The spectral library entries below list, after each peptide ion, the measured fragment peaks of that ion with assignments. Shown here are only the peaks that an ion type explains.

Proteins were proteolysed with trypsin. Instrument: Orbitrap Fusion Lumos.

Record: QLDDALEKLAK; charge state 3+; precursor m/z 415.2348
  129.102 100 <y1-H2O>
  130.086 47 <y1-NH3>
  147.113 53 <y1>
  201.123 16 <y2-NH3>
  218.150 27 <y2>
  225.123 16 <b2-NH3>
  331.235 26 <y3>
  371.230 18 <LEK internal>
  386.751 17 <y7^2>
  454.195 60 <b4-H2O>
  459.331 25 <y4>
  501.779 17 <y9^2>
  525.233 40 <b5-H2O>
  570.366 16 <y5-H2O>
  588.375 50 <y5>
  701.460 31 <y6>
Match confidence: 99%

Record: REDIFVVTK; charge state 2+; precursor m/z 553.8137
  120.081 43 <F immonium>
  129.102 77 <y1-H2O>
  130.086 24 <y1-NH3>
  147.113 51 <y1>
  173.129 6 <VT-CO internal>
  183.113 6 <VT-H2O internal>
  201.123 18 <VT internal>
  215.139 9 <y4-NH3^2>
  230.150 17 <y2-H2O>
  248.161 61 <y2>
  347.229 15 <y3>
  401.178 15 <b3>
  514.262 18 <b4>
  544.805 10 <parent-H2O^2>
  661.330 60 <b5>
  732.403 28 <a6>
  760.398 100 <b6>
  831.470 37 <a7>
  859.465 64 <b7>
  932.516 11 <y8-H2O>
  942.504 8 <b8-H2O>
  960.510 19 <b8>
Match confidence: 99%

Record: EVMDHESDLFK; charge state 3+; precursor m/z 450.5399
  120.080 86 <F immonium>
  129.102 100 <y1-H2O>
  130.086 50 <y1-NH3>
  147.112 87 <y1>
  201.123 40 <a2>
  277.155 33 <y2-NH3>
  294.181 38 <y2>
  438.216 56 <y7^2>
  495.728 33 <y8^2>
  609.326 21 <y5>
  738.366 32 <y6>
Match confidence: 99%